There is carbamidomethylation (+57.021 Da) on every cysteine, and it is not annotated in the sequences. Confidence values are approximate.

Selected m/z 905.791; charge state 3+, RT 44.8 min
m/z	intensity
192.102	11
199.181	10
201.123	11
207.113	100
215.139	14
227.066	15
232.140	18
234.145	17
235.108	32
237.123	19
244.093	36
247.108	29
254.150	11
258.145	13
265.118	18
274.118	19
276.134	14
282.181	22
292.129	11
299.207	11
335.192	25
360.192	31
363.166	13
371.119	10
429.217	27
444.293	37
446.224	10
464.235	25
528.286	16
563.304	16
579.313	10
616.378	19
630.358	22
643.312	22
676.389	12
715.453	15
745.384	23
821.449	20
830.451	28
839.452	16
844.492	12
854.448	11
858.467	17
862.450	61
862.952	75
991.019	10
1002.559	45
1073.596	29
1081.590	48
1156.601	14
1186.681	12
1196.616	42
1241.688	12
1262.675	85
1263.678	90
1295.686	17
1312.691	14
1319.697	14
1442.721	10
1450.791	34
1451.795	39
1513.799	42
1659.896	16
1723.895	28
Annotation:
a2: 207.113
y2: 234.145
b2: 235.108
GVP internal: 254.150
SGL internal: 258.145
PAL internal: 282.181
y3: 335.192
b3: 363.166
PALM[+15.9949] internal: 429.217
y4-H2O: 446.224
y4: 464.235
PALM[+15.9949]V internal: 528.286
y5: 563.304
PALM[+15.9949]VN[+0.9840] internal: 643.312
y6: 676.389
y15-CH4SO++: 830.451
y7: 839.452
y15++: 862.450
y15++ isotope: 862.952
y18++: 991.019
y9: 1081.590
y10: 1196.616
y11: 1295.686
y12: 1442.721
y15-CH4SO: 1659.896
y15: 1723.895
Sequence: SFQDSGLTGVPALM[+15.9949]VN[+0.9840]NKYLVETSK
Posterior probability: 95%
Mods: oxidation on M14 and deamidation on N16
Calculated monoisotopic mass: 2714.3473 Da
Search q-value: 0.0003

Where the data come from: Organism(s): Aliivibrio salmonicida LFI1238. The digestion used trypsin. MS/MS on Q Exactive, fragmentation by HCD.